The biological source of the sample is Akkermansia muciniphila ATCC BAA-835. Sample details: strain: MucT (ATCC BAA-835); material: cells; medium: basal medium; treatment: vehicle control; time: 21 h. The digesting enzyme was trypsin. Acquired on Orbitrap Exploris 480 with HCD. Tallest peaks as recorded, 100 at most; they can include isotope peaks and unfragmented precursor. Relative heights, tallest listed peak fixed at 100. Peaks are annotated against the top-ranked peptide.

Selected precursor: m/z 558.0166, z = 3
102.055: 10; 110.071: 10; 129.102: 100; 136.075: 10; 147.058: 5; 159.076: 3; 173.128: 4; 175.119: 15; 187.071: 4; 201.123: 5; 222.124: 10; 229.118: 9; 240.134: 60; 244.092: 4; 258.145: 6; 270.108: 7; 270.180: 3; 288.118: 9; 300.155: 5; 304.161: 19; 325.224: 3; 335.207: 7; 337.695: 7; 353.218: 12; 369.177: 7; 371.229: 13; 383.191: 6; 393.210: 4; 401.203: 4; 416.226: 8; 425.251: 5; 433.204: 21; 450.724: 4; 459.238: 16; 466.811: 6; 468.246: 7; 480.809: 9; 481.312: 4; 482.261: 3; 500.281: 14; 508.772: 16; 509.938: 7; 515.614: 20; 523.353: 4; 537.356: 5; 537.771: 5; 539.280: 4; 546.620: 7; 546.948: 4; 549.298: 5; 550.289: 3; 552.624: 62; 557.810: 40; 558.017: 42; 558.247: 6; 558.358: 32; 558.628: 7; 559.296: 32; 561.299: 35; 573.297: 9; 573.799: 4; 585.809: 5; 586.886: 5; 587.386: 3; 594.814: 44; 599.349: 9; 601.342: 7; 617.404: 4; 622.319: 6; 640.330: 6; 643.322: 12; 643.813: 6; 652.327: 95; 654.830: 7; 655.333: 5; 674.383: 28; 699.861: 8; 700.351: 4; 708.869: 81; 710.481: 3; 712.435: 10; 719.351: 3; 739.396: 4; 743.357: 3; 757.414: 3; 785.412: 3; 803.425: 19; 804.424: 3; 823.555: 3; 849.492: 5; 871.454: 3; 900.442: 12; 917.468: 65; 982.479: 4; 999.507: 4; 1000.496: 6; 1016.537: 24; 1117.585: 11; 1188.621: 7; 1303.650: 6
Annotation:
102.055  imm(E)
110.071  imm(H)
175.119  y1
304.161  y2
425.251  y7++
480.809  b8++
481.312  b8++ iso1
500.281  y4
537.356  b9++
558.017  parent+++
586.886  b10++
587.386  b10++ iso1
599.349  y5
712.435  y6
823.555  b7
849.492  y7
Suggested sequence: VRVVQKLHLVPVER
Match confidence: very likely, 90%
Modified residues: none; Elemental formula: C76H134N24O18; Calculated monoisotopic mass: 1671.0308 Da; Matched intensity: 13%; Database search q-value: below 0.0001; Protein match: Tryptophanase (Amuc_1995, B2UP35); Order not fixed by the main ion series: V1-L7, P11-V12